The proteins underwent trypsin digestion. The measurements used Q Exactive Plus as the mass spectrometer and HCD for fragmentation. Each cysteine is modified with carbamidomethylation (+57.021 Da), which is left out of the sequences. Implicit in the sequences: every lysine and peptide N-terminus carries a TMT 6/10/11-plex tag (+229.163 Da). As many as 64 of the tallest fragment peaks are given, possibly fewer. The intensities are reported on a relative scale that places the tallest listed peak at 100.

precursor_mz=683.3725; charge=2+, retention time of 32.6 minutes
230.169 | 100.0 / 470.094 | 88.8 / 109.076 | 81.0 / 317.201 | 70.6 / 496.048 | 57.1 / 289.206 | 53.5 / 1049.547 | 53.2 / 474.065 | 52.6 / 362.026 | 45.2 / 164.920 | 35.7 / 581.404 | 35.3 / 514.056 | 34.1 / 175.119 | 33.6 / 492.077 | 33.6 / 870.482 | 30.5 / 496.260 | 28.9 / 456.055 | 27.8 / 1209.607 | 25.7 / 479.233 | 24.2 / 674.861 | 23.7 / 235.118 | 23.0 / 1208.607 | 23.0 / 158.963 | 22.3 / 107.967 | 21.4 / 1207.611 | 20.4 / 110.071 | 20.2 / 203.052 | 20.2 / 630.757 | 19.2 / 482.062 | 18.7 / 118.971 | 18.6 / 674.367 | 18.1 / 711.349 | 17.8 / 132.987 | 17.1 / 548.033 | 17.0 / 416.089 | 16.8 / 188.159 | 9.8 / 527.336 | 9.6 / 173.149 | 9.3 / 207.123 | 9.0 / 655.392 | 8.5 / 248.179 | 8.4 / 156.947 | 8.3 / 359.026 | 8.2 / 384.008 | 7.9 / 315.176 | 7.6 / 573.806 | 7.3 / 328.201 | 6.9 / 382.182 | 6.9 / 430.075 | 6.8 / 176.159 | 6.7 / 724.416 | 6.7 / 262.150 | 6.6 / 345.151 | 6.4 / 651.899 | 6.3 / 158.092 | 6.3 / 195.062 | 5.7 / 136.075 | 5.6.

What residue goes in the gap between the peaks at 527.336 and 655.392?
The distance between the peaks is 128.056, which fits the residue mass of glutamine (Q), 128.059.

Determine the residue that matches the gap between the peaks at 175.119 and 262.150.
It works out to 87.031, which fits serine (S) (residue mass 87.032).

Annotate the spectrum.
y1: 175.119
y2: 262.150
y4: 496.260
y6: 711.349
y9: 1049.547
b1: 317.201
b3: 527.336
b4: 655.392
b6: 870.482
y1-NH3: 158.092
y3-NH3: 382.182
y4-NH3: 479.233
b5-H2O: 724.416
a1: 289.206
p-H2O++: 674.367
p-NH3++: 674.861
imm. H: 110.071
intact tag: 230.169

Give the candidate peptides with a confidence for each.
SPLQSQPHSR, 0.99

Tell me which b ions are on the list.
b1, b3, b4 and b6.

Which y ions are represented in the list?
y1, y2, y4, y6 and y9.

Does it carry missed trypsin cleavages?
None.

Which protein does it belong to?
Ena/VASP-like protein (Evl, P70429), residues 352 to 361.